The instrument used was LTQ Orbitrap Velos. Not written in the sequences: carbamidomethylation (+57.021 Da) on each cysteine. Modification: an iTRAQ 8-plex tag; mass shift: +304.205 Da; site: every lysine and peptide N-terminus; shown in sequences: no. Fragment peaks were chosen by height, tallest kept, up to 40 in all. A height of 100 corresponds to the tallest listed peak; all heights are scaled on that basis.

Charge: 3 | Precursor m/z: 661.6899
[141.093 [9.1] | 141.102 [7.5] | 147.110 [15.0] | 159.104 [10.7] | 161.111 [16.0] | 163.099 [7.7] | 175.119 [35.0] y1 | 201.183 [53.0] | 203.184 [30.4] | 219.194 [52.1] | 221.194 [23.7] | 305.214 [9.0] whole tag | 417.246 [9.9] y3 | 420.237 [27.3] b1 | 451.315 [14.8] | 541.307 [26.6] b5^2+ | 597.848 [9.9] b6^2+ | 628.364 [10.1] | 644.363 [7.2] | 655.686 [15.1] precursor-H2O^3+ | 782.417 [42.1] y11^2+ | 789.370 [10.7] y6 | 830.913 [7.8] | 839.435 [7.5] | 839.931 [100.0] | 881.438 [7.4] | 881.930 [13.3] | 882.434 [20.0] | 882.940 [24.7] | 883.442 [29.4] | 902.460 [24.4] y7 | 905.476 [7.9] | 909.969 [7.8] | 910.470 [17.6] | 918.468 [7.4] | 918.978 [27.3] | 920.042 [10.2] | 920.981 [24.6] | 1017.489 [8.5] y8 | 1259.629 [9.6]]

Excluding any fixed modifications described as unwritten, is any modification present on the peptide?
Nope.

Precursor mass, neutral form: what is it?
1982.048 Da, from (m/z − 1.00728) × 3.

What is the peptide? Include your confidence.
1) DGGKDIENELER | 0.99

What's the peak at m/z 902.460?
You are looking at y7 at m/z 902.460, which corresponds to the last 7 residues (IENELER), charge 1+.

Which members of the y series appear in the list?
y1, y3, y6, y7, y8 and y11.

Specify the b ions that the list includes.
b1, b5 and b6.